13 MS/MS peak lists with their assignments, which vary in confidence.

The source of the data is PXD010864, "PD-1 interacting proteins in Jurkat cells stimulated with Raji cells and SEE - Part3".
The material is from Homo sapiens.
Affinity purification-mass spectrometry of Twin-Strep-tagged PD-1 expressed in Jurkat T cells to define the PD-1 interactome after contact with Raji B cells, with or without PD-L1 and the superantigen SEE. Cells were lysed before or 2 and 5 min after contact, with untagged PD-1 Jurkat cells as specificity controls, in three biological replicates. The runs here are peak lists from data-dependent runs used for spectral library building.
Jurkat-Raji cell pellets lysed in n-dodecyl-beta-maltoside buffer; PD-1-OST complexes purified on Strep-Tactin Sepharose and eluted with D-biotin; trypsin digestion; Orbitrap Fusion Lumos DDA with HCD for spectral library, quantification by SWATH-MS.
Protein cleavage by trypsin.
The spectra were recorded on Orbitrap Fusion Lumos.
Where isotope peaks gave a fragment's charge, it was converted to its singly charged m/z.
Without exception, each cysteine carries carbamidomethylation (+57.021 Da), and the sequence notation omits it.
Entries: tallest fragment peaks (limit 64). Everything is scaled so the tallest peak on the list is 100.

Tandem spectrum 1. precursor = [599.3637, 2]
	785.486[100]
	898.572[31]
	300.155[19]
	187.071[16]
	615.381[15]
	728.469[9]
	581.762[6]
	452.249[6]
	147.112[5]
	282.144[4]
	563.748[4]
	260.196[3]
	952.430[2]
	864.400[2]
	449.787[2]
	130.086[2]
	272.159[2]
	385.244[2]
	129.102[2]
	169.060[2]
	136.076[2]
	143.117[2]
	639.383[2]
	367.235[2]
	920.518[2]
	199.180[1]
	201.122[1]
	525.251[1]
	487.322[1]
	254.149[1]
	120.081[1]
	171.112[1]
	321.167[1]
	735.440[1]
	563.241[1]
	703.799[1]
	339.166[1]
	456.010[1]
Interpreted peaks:
- 129.102: y1-H2O
- 130.086: y1-NH3
- 143.117: internal-GL-CO
- 147.112: y1
- 169.060: b2-H2O
- 171.112: internal-GL
- 187.071: b2
- 260.196: y2
- 272.159: a3
- 282.144: b3-H2O
- 300.155: b3
- 449.787: y8 2+
- 452.249: b5-H2O
- 487.322: y4
- 615.381: y5
- 728.469: y6
- 785.486: y7
- 898.572: y8
- 920.518: b9-H2O
Interpretation: EGLLGLQNLLK (secure)
Mods: none
Theoretical neutral mass: 1196.7129 Da

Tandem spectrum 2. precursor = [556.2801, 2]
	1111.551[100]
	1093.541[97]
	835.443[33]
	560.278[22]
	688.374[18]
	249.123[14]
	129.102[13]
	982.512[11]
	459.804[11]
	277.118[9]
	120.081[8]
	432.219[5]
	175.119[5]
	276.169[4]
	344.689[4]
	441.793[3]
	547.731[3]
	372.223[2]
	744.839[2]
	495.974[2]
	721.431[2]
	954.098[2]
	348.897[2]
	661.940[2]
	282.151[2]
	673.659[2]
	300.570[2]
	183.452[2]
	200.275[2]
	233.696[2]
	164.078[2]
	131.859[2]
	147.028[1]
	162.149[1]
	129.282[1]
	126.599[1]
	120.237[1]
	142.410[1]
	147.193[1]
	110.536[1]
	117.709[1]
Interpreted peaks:
- 120.081: immonium F
- 175.119: y1
- 249.123: a2
- 277.118: b2
- 344.689: y5 2+
- 432.219: y3
- 560.278: y4
- 688.374: y5
- 835.443: y6
- 982.512: y7
- 1111.551: prec
Interpretation: EFFKQQER (probable)
Mods: none
Theoretical neutral mass: 1110.5458 Da

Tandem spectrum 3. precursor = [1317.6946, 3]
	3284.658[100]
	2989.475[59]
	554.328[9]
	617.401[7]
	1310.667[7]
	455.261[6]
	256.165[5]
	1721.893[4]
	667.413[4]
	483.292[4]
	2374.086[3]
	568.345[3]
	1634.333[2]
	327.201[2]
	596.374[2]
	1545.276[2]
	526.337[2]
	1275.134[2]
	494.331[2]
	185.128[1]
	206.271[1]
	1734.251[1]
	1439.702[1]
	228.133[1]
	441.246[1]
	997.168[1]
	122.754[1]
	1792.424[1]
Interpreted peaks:
- 185.128: b2
- 228.133: internal-AGV
- 256.165: b3
- 327.201: internal-AIAA
- 568.345: b7
- 617.401: y5
- 667.413: b8
- 1634.333: y30-NH3 2+
- 2989.475: y27
- 3284.658: y30
Interpretation: AIAIAAGVPVVPGTDAPITSLHEAHEFSNTYGFPIIFK (uncertain)

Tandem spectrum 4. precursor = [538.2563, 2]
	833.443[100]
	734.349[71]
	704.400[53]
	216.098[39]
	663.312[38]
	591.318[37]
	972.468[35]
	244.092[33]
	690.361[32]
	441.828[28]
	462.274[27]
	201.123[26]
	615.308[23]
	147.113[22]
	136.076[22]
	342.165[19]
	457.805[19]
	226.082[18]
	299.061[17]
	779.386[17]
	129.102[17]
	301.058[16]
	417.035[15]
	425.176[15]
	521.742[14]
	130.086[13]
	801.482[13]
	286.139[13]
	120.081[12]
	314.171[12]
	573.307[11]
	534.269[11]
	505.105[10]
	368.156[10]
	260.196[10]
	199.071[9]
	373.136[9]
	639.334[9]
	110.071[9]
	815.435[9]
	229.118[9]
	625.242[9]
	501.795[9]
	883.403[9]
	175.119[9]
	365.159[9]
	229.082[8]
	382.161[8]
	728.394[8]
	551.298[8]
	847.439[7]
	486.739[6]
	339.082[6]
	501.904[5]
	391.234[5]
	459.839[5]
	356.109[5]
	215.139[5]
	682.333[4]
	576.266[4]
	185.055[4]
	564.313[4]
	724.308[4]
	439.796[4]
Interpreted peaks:
- 129.102: y1-H2O
- 130.086: y1-NH3
- 147.113: y1
- 229.082: b2
- 260.196: y2
- 314.171: a3
- 342.165: b3
- 534.269: y4
- 663.312: y5
- 734.349: y6
- 847.439: y7
Interpretation: [Acetyl]-ADLAECNIK (probable)
Mods: acetylation on the N-terminus
Theoretical neutral mass: 1074.5016 Da

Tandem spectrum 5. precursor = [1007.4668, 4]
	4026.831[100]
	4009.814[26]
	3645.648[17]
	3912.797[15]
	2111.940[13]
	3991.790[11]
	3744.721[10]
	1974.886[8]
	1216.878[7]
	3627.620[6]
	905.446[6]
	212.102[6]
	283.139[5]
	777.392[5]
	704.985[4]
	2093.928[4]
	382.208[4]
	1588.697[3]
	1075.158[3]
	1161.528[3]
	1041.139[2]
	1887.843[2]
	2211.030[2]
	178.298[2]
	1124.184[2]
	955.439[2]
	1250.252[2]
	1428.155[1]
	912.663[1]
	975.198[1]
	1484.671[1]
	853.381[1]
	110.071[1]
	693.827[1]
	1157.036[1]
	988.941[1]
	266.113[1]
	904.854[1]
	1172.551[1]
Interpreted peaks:
- 110.071: immonium H
- 212.102: b2
- 266.113: b3-NH3
- 283.139: b3
- 382.208: b4
- 693.827: y12 2+
- 777.392: y7
- 905.446: y8
- 1161.528: y32 3+
- 1172.551: b10
- 1428.155: y27 2+
- 1588.697: y14
- 1887.843: y17
- 1974.886: y18
- 2093.928: y19-H2O
- 2111.940: y19
- 2211.030: b21
- 3627.620: y33-H2O
- 3645.648: y33
- 3744.721: y34
- 3912.797: y36
- 4026.831: prec
Interpretation: NPAVYNFTHQGAGLNMTVHSALDSDEQSHQAVTEAMR (probable)
Mods: none
Theoretical neutral mass: 4025.8385 Da

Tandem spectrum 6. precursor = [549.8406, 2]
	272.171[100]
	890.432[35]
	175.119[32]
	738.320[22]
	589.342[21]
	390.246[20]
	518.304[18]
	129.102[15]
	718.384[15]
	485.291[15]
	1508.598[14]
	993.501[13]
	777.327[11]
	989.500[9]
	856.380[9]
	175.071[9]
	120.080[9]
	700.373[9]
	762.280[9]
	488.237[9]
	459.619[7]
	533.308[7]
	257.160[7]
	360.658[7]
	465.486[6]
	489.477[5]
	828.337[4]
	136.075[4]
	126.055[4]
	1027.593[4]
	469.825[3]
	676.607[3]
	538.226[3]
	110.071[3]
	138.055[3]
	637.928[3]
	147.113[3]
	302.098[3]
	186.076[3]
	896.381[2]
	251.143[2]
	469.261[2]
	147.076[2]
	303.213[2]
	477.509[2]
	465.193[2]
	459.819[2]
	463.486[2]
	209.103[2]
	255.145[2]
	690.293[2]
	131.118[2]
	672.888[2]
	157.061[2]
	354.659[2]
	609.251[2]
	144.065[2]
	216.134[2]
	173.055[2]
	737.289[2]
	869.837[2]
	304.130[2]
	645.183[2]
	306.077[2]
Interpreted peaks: none made
Interpretation: none found

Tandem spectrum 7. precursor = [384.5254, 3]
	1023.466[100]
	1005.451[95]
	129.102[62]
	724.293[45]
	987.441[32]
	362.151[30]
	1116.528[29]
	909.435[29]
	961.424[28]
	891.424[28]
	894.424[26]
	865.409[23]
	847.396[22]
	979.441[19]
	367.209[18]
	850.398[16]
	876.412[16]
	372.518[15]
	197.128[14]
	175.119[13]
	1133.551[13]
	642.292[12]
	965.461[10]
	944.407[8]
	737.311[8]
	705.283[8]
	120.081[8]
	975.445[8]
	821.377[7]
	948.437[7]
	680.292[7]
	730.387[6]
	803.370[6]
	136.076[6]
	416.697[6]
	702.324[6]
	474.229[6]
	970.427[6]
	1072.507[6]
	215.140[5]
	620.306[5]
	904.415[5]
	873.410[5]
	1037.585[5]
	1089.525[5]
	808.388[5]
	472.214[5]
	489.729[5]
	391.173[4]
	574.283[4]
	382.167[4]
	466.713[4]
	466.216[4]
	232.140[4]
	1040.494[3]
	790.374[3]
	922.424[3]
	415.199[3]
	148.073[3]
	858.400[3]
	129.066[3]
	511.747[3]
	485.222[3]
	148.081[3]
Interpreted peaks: none made
Interpretation: unknown

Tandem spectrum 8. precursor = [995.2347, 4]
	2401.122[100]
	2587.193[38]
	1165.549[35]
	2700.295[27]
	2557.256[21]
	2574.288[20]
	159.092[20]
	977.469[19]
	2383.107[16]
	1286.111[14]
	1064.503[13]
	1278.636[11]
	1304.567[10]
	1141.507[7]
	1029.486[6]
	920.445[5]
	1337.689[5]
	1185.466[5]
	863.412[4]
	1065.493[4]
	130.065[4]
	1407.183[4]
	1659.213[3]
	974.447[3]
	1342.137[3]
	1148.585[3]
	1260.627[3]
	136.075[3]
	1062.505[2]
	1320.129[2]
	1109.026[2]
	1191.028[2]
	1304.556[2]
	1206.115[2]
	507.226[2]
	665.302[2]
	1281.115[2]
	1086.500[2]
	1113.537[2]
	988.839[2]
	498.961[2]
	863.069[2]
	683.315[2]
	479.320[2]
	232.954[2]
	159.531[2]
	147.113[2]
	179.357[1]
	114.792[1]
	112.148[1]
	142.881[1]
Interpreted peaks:
- 136.075: immonium Y
- 147.113: y1
- 159.092: immonium W
- 507.226: b10 2+
- 665.302: b7-H2O
- 683.315: b7
- 863.069: b24 3+
- 920.445: y8
- 977.469: y9
- 1029.486: b20 2+
- 1064.503: y10
- 1086.500: b21 2+
- 1141.507: b11
- 1165.549: y11
- 1260.627: y12-H2O
- 1278.636: y12
- 1304.567: b12
- 1337.689: y25 2+
- 1342.137: b25-NH3 2+
- 1407.183: b26 2+
- 2383.107: b23-H2O
- 2401.122: b23
- 2557.256: y24-H2O
- 2587.193: b24
- 2700.295: b25
Interpretation: NAHSATTWSGQYVGGAEARINTQWLLTSGTTEANAWK (probable)
Mods: none
Theoretical neutral mass: 3976.9092 Da

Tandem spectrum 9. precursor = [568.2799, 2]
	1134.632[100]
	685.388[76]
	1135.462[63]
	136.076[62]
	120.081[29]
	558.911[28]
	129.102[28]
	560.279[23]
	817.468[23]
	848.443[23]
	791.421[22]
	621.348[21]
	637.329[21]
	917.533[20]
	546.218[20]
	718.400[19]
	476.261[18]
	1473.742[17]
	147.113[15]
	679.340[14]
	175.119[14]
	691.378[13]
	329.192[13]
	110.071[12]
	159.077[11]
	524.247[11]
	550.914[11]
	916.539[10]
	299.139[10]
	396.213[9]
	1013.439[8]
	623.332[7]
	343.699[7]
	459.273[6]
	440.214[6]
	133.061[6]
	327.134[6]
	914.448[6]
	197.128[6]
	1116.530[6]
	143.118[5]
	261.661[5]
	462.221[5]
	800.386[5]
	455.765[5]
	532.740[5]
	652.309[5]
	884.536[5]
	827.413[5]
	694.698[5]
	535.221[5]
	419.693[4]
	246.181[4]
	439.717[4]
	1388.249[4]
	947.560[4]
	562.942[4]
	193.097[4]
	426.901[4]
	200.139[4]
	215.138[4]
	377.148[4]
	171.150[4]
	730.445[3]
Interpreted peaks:
- 120.081: immonium F
- 159.077: b2
- 175.119: y1
- 327.134: b4-H2O
- 329.192: y3
- 396.213: y7 2+
- 476.261: y4
- 524.247: y10-NH3 2+
- 623.332: y5
- 791.421: y7
- 848.443: y8
Interpretation: ASEGPAFFPGR (probable)
Mods: none
Theoretical neutral mass: 1134.5458 Da

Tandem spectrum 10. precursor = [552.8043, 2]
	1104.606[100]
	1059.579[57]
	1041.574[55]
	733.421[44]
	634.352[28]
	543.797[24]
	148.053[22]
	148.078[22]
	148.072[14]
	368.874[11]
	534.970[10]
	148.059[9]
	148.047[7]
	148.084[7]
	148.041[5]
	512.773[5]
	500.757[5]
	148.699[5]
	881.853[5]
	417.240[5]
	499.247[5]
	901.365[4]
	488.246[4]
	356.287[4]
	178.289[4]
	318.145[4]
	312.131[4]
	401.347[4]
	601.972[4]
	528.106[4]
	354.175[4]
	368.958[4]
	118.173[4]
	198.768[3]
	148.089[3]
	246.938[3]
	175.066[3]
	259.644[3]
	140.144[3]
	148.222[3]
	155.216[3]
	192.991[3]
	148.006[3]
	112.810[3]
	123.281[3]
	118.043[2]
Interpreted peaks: none made
Interpretation: not identified

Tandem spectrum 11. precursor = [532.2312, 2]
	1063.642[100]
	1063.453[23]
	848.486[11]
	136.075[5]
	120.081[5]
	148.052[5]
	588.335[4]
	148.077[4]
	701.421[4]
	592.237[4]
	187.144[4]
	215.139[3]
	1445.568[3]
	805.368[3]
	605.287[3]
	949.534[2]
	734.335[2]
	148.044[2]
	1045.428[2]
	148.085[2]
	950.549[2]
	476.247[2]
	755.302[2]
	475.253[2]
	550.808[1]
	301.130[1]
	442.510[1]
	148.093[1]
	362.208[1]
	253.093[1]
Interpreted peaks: none made
Interpretation: no reliable match

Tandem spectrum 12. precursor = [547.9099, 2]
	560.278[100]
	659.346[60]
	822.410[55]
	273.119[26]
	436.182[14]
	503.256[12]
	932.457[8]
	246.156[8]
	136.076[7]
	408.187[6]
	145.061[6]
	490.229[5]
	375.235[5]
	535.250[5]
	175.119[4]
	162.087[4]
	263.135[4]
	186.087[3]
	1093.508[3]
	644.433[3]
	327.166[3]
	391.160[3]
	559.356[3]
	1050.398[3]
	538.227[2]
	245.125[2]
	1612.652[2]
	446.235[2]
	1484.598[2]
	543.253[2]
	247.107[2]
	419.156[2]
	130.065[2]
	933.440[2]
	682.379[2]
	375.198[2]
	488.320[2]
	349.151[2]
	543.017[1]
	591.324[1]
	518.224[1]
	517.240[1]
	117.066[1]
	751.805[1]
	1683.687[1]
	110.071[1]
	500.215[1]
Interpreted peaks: none made
Interpretation: no reliable match

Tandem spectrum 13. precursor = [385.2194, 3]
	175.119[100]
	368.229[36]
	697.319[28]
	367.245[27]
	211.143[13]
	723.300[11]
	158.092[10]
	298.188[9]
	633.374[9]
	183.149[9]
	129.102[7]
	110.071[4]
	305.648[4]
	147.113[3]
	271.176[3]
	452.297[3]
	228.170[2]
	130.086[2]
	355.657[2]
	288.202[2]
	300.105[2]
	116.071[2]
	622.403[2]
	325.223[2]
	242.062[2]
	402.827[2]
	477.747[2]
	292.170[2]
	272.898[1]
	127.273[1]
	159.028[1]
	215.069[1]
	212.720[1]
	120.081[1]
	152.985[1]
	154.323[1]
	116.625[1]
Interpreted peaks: none made
Interpretation: not identified